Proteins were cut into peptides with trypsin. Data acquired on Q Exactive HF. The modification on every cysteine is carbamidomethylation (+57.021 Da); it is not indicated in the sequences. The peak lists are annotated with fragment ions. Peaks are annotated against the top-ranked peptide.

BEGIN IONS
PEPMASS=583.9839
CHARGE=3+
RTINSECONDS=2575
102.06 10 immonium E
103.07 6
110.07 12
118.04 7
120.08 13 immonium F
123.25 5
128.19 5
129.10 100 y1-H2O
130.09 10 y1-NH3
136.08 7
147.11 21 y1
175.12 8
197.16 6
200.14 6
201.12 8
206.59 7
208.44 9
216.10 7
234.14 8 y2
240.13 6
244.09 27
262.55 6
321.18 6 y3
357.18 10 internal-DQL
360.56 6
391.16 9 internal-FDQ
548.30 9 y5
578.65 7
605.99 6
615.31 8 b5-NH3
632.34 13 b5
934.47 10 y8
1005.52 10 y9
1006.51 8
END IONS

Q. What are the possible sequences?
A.
#1 KFDQLLAEEKNISSK: 99%

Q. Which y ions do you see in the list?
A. y1, y2, y3, y5, y8 and y9.